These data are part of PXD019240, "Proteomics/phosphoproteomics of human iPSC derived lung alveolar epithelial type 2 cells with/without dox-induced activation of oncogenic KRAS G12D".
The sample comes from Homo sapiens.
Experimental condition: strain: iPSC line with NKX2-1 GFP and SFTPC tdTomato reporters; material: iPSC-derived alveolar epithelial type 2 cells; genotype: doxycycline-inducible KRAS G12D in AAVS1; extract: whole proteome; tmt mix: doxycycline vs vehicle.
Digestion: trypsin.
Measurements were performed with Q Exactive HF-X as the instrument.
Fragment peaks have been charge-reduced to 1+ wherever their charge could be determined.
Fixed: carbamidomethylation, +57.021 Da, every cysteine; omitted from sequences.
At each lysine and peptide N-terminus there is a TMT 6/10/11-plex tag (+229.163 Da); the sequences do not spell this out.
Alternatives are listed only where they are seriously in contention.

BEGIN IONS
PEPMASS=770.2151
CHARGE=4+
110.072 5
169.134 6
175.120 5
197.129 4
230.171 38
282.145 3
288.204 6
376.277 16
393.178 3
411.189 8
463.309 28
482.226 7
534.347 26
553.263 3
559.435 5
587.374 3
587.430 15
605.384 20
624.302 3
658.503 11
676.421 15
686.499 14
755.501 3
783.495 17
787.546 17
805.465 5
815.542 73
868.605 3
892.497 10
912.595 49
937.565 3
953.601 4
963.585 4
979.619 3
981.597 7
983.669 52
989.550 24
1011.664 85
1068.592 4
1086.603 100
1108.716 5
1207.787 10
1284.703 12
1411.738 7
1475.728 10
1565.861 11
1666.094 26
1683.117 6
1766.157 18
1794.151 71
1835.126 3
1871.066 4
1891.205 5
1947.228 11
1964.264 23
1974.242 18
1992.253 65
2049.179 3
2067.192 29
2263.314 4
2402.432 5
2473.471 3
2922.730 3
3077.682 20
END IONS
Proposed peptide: KVEPVPVTKQPTPPSEAAASK
Conf.: almost certain
PTMs: only the fixed ones; Elemental formula: C128[13C]16H241N29[15N]4O39; Precursor error: +0.2 ppm; Intensity explained: 89%; Bond coverage: 19 of 20; Organism: Homo sapiens; Measured neutral mass: 3076.831 Da; Order not fixed by the main ion series: T8-K9
Interpreted peaks:
* 169.134 = int. PV-CO
* 197.129 = int. PV
* 230.171 = intact tag
* 282.145 = int. PPS
* 376.277 = y1+
* 411.189 = int. PPSE
* 463.309 = y2+
* 482.226 = int. PPSEA
* 534.347 = y3+
* 553.263 = int. PPSEAA
* 559.435 = a1+
* 587.374 = y4-H2O+
* 587.430 = b1+
* 605.384 = y4+
* 658.503 = a2+
* 676.421 = y5+
* 686.499 = b2+
* 783.495 = int. PVTKQ
* 787.546 = a3+
* 805.465 = y6+
* 815.542 = b3+
* 892.497 = y7+
* 912.595 = b4+
* 983.669 = a5+
* 989.550 = y8+
* 1011.664 = b5+
* 1068.592 = y9-H2O+
* 1086.603 = y9+
* 1108.716 = b6+
* 1207.787 = b7+
* 1284.703 = y11+
* 1666.094 = b9+
* 1766.157 = a10+
* 1794.151 = b10+
* 1871.066 = y14+
* 1891.205 = b11+
* 1964.264 = a12+
* 1974.242 = b12-H2O+
* 1992.253 = b12+
* 2049.179 = y16-H2O+
* 2067.192 = y16+
* 2263.314 = y18+
* 2402.432 = b16+
* 2473.471 = b17+